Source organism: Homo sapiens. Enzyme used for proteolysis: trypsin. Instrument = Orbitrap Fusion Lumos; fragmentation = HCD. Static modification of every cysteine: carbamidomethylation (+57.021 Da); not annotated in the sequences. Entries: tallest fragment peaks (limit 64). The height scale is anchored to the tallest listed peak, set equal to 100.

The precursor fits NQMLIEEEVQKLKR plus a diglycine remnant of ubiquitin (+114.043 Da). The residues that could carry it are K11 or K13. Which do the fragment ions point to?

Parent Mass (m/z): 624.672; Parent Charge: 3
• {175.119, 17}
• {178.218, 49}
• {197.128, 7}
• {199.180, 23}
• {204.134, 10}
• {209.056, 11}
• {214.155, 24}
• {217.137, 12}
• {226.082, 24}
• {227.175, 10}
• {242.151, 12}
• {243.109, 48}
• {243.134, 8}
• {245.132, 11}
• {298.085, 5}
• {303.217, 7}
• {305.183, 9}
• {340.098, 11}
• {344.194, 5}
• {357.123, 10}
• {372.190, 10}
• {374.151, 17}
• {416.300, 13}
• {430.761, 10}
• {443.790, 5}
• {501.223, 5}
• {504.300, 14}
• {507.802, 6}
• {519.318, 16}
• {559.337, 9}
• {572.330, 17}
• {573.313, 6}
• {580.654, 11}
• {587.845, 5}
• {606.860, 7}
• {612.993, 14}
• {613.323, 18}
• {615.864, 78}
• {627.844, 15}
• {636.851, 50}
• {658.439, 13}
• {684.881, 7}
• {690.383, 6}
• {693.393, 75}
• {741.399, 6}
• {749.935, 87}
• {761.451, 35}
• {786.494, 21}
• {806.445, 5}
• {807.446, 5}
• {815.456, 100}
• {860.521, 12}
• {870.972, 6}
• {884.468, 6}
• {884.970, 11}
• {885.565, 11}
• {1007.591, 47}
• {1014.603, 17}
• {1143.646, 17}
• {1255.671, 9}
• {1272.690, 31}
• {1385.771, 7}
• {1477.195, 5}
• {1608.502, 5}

Site: K11. Peptide: NQMLIEEEVQK[+114.0429]LKR. The evidence from y2 at 303.217 and y3 at 416.300 fits K11 and not K13.

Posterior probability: 0.99
Identified fragments: [(815.456, "y12++"), (749.935, "y11++"), (693.393, "y10++"), (636.851, "y9++"), (243.109, "b2"), (1272.690, "y9"), (226.082, "b2-NH3"), (199.180, "int LI-CO"), (786.494, "y5"), (1014.603, "y7"), (572.330, "y8++"), (175.119, "y1"), (374.151, "b3"), (1143.646, "y8"), (627.844, "y9-H2O++"), (416.300, "y3"), (658.439, "y4"), (217.137, "int ML-CO"), (885.565, "y6"), (245.132, "int ML"), (227.175, "int LI"), (357.123, "b3-NH3"), (1255.671, "y9-NH3"), (243.134, "int IE"), (303.217, "y2"), (684.881, "y10-NH3++"), (1385.771, "y10"), (507.802, "y7++"), (870.972, "y13-NH3++"), (806.445, "y12-H2O++"), (501.223, "int IEEE")]